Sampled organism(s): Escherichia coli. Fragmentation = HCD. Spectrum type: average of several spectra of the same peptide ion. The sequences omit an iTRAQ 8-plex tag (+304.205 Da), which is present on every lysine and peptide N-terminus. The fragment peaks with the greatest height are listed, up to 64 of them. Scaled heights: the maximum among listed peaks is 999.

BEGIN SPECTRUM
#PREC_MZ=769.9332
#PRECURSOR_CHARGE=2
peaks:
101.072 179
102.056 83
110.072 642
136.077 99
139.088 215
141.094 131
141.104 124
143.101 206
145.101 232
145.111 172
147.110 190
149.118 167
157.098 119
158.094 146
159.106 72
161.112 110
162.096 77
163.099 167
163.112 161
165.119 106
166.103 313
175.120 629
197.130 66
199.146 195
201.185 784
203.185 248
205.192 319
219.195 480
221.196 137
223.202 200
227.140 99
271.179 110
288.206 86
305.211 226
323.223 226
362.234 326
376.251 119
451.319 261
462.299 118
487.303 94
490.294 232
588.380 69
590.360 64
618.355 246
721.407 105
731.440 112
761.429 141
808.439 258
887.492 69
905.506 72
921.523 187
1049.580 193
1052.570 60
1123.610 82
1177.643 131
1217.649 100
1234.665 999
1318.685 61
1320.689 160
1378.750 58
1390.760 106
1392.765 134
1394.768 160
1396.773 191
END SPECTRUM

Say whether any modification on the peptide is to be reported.
None.

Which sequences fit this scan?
{"GQQLSSFAQLR": "99%"}

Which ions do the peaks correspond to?
175.120 y1+, 288.206 y2+, 487.303 y4+, 721.407 y6+, 808.439 y7+, 921.523 y8+, 1049.580 y9+, 1177.643 y10+, 362.234 b1+, 490.294 b2+, 618.355 b3+, 731.440 b4+, 905.506 b6+, 1052.570 b7+, 1123.610 b8+, 158.094 y1-NH3+, 271.179 y2-NH3+, 887.492 b6-H2O+, 462.299 a2+, 590.360 a3+, 761.429 precursor-NH3++, 101.072 Q immonium, 305.211 tag ion

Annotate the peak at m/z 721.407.
The peak at m/z 721.407 is y6+: the last 6 residues (SFAQLR), charge 1+.